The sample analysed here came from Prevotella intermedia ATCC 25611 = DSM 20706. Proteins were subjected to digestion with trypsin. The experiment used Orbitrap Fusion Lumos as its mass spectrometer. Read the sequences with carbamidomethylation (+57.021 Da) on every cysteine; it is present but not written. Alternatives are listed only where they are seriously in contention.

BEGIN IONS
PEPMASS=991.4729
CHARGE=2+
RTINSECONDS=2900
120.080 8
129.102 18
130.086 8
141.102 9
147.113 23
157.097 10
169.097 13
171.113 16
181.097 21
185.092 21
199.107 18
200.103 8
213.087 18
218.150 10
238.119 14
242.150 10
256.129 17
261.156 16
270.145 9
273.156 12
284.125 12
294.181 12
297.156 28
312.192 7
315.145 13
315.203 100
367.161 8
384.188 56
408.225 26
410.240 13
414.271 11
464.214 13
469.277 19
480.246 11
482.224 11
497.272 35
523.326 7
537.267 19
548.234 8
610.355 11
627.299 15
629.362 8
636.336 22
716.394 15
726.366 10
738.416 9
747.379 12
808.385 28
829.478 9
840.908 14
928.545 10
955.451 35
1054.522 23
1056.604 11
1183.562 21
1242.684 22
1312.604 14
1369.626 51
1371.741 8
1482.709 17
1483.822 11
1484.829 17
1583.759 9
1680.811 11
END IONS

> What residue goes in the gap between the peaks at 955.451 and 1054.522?
For a gap of 99.071, the match is valine (V), with residue mass 99.068.

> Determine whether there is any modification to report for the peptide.
No, nothing to report.

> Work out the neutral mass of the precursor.
Applying (m/z − 1.00728) × 2 yields 1980.931 Da.

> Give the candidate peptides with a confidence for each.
{"ETAPTLGEEVFGDVEFNK": 0.99}

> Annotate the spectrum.
120.080 (immonium F) | 129.102 (y_1-18) | 130.086 (y_1-17) | 147.113 (y_1) | 213.087 (b_2-18) | 261.156 (y_2) | 270.145 (int TAP) | 284.125 (b_3-18) | 294.181 (int PTL-18) | 312.192 (int PTL) | 408.225 (y_3) | 482.224 (b_5-18) | 537.267 (y_4) | 627.299 (int PTLGEE) | 636.336 (y_5) | 808.385 (y_7) | 840.908 (y_15^2) | 955.451 (y_8) | 1054.522 (y_9) | 1183.562 (y_10) | 1312.604 (y_11) | 1369.626 (y_12) | 1482.709 (y_13) | 1583.759 (y_14) | 1680.811 (y_15)
Further peaks fit a co-eluting peptide: SPAQILQWQVLSNTVPAK, 2+, precursor 990.55. Ions: 185.092 (b_2) | 218.150 (y_2) | 256.129 (b_3) | 315.203 (y_3) | 384.188 (b_4) | 414.271 (y_4) | 497.272 (b_5) | 610.355 (b_6) | 629.362 (y_6) | 716.394 (y_7) | 738.416 (b_7) | 829.478 (y_8) | 928.545 (y_9) | 1056.604 (y_10) | 1242.684 (y_11) | 1483.822 (y_13)